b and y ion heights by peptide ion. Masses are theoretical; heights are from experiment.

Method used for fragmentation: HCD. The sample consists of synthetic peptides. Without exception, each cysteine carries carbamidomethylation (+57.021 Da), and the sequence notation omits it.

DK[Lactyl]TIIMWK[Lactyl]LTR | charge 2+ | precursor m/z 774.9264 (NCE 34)
175.119 28 y1
276.167 9 y2
316.150 40 b2
389.251 11 y3
417.198 52 b3
530.282 3 b4
589.367 14 y4
643.366 3 b5
775.446 57 y5
906.487 82 y6
1019.571 100 y7
1132.655 56 y8
1233.702 78 y9

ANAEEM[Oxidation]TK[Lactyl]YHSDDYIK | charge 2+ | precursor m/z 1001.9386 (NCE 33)
147.113 83 y1
186.087 100 b2
257.124 67 b3
260.197 50 y2
877.405 53 y7
1040.468 46 y8

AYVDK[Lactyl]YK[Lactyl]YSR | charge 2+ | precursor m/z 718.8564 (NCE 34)
175.119 100 y1
235.108 67 b2
262.151 29 y2
425.214 33 y3
625.330 34 y4
788.394 44 y5
988.510 19 y6
1103.537 50 y7
1202.605 20 y8